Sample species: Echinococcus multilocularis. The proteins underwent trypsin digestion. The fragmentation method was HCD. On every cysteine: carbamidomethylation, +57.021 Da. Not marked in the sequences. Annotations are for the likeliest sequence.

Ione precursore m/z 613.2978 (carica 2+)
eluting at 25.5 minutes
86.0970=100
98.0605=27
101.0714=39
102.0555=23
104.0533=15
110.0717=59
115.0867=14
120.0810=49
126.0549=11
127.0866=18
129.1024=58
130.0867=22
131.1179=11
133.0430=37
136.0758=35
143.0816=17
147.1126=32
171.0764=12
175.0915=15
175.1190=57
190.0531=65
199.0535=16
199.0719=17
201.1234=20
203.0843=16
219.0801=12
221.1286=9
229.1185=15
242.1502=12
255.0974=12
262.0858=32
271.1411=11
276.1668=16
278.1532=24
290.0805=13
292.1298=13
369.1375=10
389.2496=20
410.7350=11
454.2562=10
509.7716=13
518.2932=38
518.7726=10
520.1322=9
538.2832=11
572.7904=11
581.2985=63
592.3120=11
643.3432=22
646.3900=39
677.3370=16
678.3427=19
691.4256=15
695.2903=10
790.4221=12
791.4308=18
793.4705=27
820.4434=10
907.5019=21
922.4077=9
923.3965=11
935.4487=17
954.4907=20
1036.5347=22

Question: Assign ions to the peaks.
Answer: 175.1190 = y1 +R | 276.1668 = y2 +T | 389.2496 = y3 +L | 518.2932 = y4 +E | 646.3900 = y5 +K | 793.4705 = y6 +F | 907.5019 = y7 +N | 454.2562 = y7(2+) | 1036.5347 = y8 +E | 518.7726 = y8(2+) | 190.0531 = b1 +[Acetyl]-M[Oxidation] | 509.7716 = y8-H2O(2+) | 255.0974 = b2-CH4SO | 369.1375 = b3-CH4SO | 581.2985 = parent-CH4SO(2+) | 86.0970 = imm. L/I | 102.0555 = imm. E | 104.0533 = imm. M | 120.0810 = imm. F

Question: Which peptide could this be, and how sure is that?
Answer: [Acetyl]-M[Oxidation]ENFKELTR
How sure: 0.99

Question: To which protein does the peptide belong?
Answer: UTP--glucose-1-phosphate uridylyltransferase (EmuJ_000843500, A0A068Y7S5), residues 1 to 9.